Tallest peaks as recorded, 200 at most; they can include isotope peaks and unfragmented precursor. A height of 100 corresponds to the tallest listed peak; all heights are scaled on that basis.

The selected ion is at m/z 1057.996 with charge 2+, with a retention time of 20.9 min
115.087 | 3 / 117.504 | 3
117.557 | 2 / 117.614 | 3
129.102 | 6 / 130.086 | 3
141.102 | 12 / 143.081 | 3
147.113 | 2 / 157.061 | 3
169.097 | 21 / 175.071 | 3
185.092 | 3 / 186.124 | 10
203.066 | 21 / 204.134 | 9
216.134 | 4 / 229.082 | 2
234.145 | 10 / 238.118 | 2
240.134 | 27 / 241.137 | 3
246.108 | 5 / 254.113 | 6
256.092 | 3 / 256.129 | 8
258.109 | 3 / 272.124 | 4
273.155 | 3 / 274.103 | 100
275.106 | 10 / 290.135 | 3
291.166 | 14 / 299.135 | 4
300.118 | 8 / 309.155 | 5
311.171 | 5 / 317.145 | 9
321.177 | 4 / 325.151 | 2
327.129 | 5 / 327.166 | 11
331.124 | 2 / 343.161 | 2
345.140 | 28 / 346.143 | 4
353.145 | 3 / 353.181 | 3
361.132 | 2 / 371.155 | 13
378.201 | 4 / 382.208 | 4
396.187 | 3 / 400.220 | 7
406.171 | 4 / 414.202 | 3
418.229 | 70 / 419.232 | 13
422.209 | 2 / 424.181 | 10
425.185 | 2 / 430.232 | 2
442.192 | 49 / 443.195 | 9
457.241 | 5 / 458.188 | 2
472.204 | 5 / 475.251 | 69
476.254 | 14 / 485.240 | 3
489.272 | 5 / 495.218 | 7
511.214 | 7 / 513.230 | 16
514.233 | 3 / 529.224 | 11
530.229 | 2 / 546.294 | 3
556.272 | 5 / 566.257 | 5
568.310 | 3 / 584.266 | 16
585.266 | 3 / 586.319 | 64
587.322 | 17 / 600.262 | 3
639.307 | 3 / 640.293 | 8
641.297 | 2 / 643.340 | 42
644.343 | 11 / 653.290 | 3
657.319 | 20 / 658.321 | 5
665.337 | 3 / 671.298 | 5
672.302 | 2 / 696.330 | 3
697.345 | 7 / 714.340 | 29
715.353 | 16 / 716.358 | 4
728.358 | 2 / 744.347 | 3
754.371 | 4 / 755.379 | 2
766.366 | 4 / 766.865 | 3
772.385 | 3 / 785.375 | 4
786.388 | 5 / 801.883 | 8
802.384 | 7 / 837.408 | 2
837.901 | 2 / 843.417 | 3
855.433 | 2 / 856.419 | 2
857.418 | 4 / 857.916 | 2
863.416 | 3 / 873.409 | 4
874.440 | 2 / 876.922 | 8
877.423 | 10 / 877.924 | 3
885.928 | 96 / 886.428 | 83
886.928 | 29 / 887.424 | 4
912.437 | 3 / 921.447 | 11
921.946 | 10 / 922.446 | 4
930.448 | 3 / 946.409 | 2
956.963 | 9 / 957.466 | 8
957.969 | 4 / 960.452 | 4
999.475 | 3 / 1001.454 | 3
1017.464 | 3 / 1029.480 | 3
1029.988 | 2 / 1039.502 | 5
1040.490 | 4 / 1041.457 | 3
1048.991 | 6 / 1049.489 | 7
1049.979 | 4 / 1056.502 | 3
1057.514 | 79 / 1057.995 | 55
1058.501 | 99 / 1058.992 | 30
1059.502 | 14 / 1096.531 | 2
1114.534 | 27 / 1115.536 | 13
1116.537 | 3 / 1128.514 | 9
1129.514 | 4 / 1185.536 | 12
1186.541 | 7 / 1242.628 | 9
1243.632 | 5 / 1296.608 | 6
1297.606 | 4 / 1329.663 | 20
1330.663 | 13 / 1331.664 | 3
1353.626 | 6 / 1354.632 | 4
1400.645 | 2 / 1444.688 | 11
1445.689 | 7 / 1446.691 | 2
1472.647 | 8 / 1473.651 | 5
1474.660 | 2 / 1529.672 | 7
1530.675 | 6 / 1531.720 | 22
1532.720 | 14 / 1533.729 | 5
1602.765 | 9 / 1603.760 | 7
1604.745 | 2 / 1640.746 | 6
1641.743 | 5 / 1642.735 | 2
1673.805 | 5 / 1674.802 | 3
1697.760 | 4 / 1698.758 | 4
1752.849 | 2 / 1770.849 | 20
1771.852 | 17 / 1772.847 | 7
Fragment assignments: nothing assigned
Top hit: no confident match
Neutral mass: 2113.977 Da

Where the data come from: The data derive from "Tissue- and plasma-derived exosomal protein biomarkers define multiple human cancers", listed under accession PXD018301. The study's record names Homo sapiens and Mus musculus. Experimental condition: strain: 4T1 (breast cancer cell line); material: exosomes from cell culture supernatant; extract: sequential ultracentrifugation, tryptic digest. Cleavage enzyme: trypsin. Note that fragmentation was by HCD.